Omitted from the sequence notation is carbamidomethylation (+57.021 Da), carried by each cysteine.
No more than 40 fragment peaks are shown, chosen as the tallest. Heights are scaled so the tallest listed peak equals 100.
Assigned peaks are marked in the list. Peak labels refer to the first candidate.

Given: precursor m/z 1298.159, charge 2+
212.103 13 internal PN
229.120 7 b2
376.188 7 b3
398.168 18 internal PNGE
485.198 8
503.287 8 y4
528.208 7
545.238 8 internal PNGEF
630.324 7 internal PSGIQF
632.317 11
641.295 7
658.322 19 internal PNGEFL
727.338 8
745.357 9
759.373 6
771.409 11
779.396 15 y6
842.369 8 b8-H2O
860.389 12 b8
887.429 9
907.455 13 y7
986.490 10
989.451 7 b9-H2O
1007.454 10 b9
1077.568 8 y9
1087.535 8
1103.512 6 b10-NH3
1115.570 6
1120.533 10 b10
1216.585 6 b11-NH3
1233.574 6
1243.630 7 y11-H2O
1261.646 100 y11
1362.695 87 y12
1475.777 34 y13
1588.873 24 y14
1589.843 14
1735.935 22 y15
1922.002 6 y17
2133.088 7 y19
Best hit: IDFSPNGEFLITPSGIQFEQVEK
Estimated probability: 99%
Not ruled out: none found
PTMs: none
Explained intensity: 80%
Order not shown by the fragments: I1-D2, P5-N6, G7-E8, P13-S14, G15-I16, F18-E19, Q20-K23

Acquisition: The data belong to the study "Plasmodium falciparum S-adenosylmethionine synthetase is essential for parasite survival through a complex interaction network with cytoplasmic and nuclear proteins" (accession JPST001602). The proteins had been digested by trypsin. Peptide fragmentation: HCD.